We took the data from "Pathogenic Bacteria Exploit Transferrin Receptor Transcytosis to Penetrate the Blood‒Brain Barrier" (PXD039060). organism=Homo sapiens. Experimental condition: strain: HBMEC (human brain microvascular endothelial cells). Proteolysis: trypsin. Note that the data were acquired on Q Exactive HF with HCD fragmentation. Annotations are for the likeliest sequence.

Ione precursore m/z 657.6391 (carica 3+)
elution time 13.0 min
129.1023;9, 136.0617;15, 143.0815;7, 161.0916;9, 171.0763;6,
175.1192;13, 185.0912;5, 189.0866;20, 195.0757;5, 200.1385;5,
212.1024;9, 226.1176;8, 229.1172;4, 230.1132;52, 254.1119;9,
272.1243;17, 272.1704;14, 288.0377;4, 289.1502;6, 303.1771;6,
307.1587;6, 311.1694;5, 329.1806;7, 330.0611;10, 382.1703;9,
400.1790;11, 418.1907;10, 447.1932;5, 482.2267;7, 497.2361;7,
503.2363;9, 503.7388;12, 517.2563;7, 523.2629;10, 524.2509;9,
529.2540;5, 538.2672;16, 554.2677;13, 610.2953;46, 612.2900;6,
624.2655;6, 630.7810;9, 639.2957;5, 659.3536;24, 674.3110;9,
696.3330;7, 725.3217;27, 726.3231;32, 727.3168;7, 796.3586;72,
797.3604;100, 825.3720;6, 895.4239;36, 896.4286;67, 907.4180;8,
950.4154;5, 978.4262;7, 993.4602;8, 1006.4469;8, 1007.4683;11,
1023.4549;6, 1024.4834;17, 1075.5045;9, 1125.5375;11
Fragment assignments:
175.1192,y(1)
272.1704,y(2)
497.2361,y(9)^2
538.2672,y(4)
624.2655,b(6)
674.3110,y(12)^2
696.3330,y(6)
825.3720,y(7)
896.4286,y(8)
950.4154,y(17)^2
978.4262,b(9)
993.4602,y(9)
Candidate peptides:
1. ASEQAHPQEPAESAHEPR - 99%
Calculated mass: 1969.8878 Da; Precursor mass error: +3.9 ppm; Bonds covered: 9 of 17; Source protein: A-kinase anchor protein 12 (AKAP12, Q02952); Protein positions: 352-369; Taxon: Homo sapiens; Specificity: one end was not made by the enzyme